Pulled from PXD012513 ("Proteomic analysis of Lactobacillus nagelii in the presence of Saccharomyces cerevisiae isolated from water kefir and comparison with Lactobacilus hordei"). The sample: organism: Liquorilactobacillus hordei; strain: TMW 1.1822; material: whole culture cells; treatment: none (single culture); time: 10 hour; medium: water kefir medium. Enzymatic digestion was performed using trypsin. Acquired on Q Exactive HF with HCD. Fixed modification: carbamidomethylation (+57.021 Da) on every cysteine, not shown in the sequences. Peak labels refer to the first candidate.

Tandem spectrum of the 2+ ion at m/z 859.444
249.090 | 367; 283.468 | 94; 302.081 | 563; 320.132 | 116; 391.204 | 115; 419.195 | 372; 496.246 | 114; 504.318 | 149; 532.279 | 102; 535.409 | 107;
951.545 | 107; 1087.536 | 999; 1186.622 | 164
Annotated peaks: y4 at 504.32, y10 at 1087.54, b2 +M(ox)T at 249.09, b4 +AV at 419.20, b5 +L at 532.28, a4 at 391.20
Sequence: M(ox)TAVLVPDENGAPLFK
Conf.: fairly confident, 90%
Chemical formula: C77H124N18O24S
Theoretical neutral mass: 1716.8757 Da
Bond coverage: 5 of 15
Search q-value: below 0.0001
Protein match: Peptide deformylase (def, A0A3Q8CYS6)
Taxon: Liquorilactobacillus hordei
Residues the ladder does not order: M1-T2, A3-V4, P7-A12, P13-K16